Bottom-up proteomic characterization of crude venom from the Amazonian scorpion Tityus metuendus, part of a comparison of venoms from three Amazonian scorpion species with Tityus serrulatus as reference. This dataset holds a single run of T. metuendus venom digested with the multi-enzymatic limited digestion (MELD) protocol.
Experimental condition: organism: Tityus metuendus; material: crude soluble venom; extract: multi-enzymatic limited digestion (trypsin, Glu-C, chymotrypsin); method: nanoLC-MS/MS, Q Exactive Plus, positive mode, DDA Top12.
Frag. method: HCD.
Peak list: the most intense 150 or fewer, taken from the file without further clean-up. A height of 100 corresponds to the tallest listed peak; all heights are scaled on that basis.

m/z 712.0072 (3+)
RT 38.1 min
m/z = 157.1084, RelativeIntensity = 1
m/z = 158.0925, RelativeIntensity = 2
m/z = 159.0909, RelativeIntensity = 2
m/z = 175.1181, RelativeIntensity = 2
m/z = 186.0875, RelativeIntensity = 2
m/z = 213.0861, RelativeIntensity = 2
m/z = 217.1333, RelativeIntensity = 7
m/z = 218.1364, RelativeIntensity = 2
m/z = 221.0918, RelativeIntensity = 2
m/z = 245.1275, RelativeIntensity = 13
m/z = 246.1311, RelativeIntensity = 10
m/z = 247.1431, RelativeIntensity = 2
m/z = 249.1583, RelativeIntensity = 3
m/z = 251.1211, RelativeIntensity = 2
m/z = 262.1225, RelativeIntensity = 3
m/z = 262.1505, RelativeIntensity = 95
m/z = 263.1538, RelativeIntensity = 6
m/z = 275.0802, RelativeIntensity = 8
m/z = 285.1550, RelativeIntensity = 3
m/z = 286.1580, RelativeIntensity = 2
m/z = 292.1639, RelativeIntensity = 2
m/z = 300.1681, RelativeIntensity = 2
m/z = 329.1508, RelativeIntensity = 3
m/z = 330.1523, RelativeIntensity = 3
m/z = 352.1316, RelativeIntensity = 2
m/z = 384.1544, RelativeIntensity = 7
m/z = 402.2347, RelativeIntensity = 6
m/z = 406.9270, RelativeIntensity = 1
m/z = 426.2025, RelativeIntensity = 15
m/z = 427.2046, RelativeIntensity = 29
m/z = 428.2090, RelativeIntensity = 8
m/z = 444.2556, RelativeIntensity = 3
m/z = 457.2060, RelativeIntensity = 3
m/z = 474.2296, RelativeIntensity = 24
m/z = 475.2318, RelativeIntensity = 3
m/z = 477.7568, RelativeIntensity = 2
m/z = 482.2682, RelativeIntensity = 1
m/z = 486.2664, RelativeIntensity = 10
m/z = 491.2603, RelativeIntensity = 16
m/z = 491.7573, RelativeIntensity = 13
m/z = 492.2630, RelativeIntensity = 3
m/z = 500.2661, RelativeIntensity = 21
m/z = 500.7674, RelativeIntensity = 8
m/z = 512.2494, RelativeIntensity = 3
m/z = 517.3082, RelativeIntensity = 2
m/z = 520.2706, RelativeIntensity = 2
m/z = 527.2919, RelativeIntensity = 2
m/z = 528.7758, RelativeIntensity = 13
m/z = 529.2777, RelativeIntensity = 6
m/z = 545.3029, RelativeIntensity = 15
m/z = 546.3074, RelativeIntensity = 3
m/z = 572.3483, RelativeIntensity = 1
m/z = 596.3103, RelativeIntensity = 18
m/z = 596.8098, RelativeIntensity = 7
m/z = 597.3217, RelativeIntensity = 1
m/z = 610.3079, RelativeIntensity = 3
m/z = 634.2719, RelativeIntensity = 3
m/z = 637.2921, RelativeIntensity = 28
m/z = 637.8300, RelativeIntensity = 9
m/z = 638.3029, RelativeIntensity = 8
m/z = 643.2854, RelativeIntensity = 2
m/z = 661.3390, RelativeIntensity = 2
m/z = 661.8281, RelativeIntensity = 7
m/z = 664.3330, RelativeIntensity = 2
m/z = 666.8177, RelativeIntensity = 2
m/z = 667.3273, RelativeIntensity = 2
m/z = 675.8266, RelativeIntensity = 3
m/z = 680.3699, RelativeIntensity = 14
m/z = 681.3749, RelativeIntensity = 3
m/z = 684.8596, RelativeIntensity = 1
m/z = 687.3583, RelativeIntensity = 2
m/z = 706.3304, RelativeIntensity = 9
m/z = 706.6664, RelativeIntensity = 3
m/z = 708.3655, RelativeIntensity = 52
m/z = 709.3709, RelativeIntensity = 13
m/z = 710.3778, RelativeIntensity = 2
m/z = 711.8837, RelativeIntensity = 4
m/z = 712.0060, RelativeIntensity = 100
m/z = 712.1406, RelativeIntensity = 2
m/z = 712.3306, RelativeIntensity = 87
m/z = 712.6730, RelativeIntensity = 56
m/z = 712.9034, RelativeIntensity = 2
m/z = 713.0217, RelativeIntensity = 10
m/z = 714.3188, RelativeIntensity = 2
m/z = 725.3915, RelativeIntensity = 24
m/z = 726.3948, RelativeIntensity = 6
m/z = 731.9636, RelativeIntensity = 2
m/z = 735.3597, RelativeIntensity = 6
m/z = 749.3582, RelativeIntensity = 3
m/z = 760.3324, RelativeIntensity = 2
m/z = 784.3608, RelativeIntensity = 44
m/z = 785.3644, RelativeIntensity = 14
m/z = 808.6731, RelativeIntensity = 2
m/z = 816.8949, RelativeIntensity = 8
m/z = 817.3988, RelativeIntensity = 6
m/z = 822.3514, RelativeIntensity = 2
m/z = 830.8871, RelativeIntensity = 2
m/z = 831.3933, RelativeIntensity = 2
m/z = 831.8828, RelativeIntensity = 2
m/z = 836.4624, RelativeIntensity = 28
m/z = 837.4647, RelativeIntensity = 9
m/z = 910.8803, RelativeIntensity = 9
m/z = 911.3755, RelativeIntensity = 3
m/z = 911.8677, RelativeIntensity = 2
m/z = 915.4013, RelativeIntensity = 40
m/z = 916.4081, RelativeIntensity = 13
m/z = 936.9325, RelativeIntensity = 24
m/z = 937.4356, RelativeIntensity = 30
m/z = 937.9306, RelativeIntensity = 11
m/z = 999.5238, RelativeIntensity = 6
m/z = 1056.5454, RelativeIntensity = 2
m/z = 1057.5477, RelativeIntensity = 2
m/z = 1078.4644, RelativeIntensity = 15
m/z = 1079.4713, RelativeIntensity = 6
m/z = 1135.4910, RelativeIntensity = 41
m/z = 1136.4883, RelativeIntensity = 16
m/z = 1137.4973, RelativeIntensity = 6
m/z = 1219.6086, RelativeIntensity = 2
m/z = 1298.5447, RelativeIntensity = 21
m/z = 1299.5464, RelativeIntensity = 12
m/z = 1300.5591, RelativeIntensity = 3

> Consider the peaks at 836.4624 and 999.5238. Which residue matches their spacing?
With a residue mass of 163.0633, tyrosine (Y) matches the gap of 163.0614.

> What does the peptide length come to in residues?
17 residues in total.

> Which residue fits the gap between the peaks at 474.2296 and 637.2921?
Difference 163.0625, in line with tyrosine (Y) (residue mass 163.0633).

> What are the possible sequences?
RSLSTYKYGYMFYPDSR, probability 0.99

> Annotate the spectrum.
157.1084 -> y1-18; 158.0925 -> y1-17; 175.1181 -> y1; 213.0861 -> internal PD; 221.0918 -> internal YG; 262.1505 -> y2; 263.1538 -> y2 iso1; 292.1639 -> internal YK; 352.1316 -> internal GYM; 384.1544 -> internal YGY; 444.2556 -> b4; 457.2060 -> y4-17; 474.2296 -> y4; 475.2318 -> y4 iso1; 491.2603 -> b8-18^2; 491.7573 -> b8-18^2 iso1; 492.2630 -> b8-18^2 iso2; 500.2661 -> b8^2; 500.7674 -> b8^2 iso1; 512.2494 -> internal YKYG; 517.3082 -> a5; 527.2919 -> b5-18; 528.7758 -> b9^2; 529.2777 -> b9^2 iso1; 545.3029 -> b5; 546.3074 -> b5 iso1; 610.3079 -> b10^2; 637.2921 -> y5; 666.8177 -> b11-18^2; 675.8266 -> b11^2; 680.3699 -> a6; 681.3749 -> a6 iso1; 706.3304 -> prec-17^3; 706.6664 -> prec-17^3 iso1; 708.3655 -> b6; 709.3709 -> b6 iso1; 710.3778 -> b6 iso2; 712.0060 -> prec^3; 749.3582 -> b12^2; 784.3608 -> y6; 785.3644 -> y6 iso1; 830.8871 -> b13^2; 831.3933 -> b13^2 iso1; 836.4624 -> b7; 837.4647 -> b7 iso1; 915.4013 -> y7; 916.4081 -> y7 iso1; 936.9325 -> b15^2; 937.4356 -> b15^2 iso1; 937.9306 -> b15^2 iso2; 999.5238 -> b8; 1056.5454 -> b9; 1057.5477 -> b9 iso1; 1078.4644 -> y8; 1079.4713 -> y8 iso1; 1135.4910 -> y9; 1136.4883 -> y9 iso1; 1137.4973 -> y9 iso2; 1219.6086 -> b10; 1298.5447 -> y10; 1299.5464 -> y10 iso1; 1300.5591 -> y10 iso2